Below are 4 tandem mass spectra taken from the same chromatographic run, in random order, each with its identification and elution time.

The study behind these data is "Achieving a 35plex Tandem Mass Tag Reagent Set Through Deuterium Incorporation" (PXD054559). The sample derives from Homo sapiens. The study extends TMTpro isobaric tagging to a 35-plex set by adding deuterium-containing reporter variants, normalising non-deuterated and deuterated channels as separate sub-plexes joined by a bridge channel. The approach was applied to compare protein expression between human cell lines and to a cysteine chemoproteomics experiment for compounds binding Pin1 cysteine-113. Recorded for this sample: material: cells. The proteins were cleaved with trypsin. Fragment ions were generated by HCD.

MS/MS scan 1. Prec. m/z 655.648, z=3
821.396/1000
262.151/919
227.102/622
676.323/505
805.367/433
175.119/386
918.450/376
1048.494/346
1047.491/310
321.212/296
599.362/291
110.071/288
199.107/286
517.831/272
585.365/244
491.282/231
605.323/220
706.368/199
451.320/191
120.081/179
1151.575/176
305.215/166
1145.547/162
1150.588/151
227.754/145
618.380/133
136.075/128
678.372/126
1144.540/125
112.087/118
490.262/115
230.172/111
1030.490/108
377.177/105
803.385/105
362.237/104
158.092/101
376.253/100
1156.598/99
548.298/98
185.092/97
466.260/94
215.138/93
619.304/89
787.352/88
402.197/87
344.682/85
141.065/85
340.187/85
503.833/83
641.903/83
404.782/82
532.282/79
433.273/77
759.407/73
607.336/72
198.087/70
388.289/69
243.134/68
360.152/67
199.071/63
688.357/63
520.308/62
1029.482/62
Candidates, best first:
* [+304.2071]-GEGGTDPELEGELDSR (prob. 0.99)
Fragment matches: 175.119 = y1 | 262.151 = y2 | 377.177 = y3 | 490.262 = y4 | 619.304 = y5 | 676.323 = y6 | 805.367 = y7 | 1144.540 = y10 | 362.237 = b1 | 491.282 = b2 | 548.298 = b3 | 605.323 = b4 | 706.368 = b5 | 821.396 = b6 | 918.450 = b7 | 1047.491 = b8 | 158.092 = y1-NH3 | 360.152 = y3-NH3 | 787.352 = y7-H2O | 688.357 = b5-H2O | 803.385 = b6-H2O | 1029.482 = b8-H2O | 520.308 = a3 | 678.372 = a5 | 199.107 = PE-CO internal | 215.138 = EL-CO internal | 227.102 = PE internal | 243.134 = EL internal | 340.187 = PEL internal | 112.087 = imm. R-NH3 | 305.215 = tag ion | 1048.494 = b8+i | 1145.547 = y10+i
RT (min): 32.7

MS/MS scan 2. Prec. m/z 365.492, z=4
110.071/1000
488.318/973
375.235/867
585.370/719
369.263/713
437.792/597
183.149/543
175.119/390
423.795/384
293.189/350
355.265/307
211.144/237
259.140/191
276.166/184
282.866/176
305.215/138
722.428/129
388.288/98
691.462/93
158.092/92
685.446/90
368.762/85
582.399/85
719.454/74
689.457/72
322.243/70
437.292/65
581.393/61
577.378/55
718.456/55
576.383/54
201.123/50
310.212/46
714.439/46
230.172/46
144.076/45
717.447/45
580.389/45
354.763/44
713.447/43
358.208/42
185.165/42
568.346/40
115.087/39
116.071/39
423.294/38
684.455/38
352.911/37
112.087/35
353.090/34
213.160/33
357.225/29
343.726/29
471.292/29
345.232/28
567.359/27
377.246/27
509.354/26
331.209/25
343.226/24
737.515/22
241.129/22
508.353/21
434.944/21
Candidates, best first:
* [+304.2071]-K[+304.2071]HPLVTR (prob. 0.99)
Fragment matches: 175.119 = y1 | 276.166 = y2 | 375.235 = y3 | 488.318 = y4 | 585.370 = y5 | 293.189 = y5²⁺ | 722.428 = y6 | 737.515 = b1 | 369.263 = b1²⁺ | 437.792 = b2²⁺ | 158.092 = y1-NH3 | 259.140 = y2-NH3 | 357.225 = y3-H2O | 358.208 = y3-NH3 | 471.292 = y4-NH3 | 567.359 = y5-H2O | 568.346 = y5-NH3 | 183.149 = PL-CO internal | 185.165 = LV-CO internal | 201.123 = VT internal | 211.144 = PL internal | 213.160 = LV internal | 310.212 = PLV internal | 110.071 = imm. H | 112.087 = imm. R-NH3 | 305.215 = tag ion
RT (min): 14.0

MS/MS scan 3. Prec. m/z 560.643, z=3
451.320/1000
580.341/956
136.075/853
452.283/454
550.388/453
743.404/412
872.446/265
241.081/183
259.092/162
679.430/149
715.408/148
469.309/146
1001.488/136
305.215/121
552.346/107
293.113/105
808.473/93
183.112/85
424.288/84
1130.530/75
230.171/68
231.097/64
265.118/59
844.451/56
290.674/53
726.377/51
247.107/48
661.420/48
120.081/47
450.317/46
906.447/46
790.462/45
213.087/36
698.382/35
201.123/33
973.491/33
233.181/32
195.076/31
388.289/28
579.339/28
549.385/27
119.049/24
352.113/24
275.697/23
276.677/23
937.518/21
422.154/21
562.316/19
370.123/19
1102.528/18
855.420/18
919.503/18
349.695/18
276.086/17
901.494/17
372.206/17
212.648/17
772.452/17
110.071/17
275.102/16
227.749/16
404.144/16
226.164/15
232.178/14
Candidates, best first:
* [+304.2071]-FQYEEEVK[+304.2071] (prob. 0.99)
Fragment matches: 451.320 = y1 | 226.164 = y1²⁺ | 550.388 = y2 | 275.697 = y2²⁺ | 679.430 = y3 | 808.473 = y4 | 937.518 = y5 | 452.283 = b1 | 580.341 = b2 | 743.404 = b3 | 872.446 = b4 | 1001.488 = b5 | 1130.530 = b6 | 661.420 = y3-H2O | 790.462 = y4-H2O | 919.503 = y5-H2O | 726.377 = b3-NH3 | 855.420 = b4-NH3 | 424.288 = a1 | 552.346 = a2 | 715.408 = a3 | 844.451 = a4 | 973.491 = a5 | 231.097 = EE-CO internal | 241.081 = EE-H2O internal | 259.092 = EE internal | 265.118 = YE-CO internal | 275.102 = YE-H2O internal | 293.113 = YE internal | 404.144 = YEE-H2O internal | 422.154 = YEE internal | 120.081 = imm. F | 136.075 = imm. Y | 305.215 = tag ion
RT (min): 44.9

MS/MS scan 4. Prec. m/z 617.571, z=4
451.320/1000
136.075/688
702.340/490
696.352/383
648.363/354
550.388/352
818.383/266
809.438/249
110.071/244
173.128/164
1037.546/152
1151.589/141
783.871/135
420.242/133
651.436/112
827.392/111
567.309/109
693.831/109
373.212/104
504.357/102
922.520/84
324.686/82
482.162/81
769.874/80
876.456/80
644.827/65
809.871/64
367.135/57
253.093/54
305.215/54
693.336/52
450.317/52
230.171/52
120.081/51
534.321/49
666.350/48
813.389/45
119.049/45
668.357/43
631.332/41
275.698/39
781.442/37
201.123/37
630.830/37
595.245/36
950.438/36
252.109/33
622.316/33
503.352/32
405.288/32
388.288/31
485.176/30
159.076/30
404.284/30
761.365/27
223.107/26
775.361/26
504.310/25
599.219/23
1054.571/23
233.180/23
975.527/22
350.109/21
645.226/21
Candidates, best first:
* [+304.2071]-DFEIIDNHDYSYTVK[+304.2071] (prob. 0.99)
Fragment matches: 451.320 = y1 | 550.388 = y2 | 275.698 = y2²⁺ | 651.436 = y3 | 420.242 = b1 | 567.309 = b2 | 696.352 = b3 | 809.438 = b4 | 922.520 = b5 | 1037.546 = b6 | 1151.589 = b7 | 644.827 = b8²⁺ | 702.340 = b9²⁺ | 783.871 = b10²⁺ | 827.392 = b11²⁺ | 693.336 = b9-H2O²⁺ | 693.831 = b9-NH3²⁺ | 775.361 = b10-NH3²⁺ | 818.383 = b11-H2O²⁺ | 950.438 = b13-H2O²⁺ | 668.357 = a3 | 781.442 = a4 | 173.128 = TV-CO internal | 201.123 = TV internal | 252.109 = NH internal | 253.093 = HD internal | 367.135 = DNH internal | 482.162 = DNHD internal | 110.071 = imm. H | 120.081 = imm. F | 136.075 = imm. Y | 305.215 = tag ion
RT (min): 63.7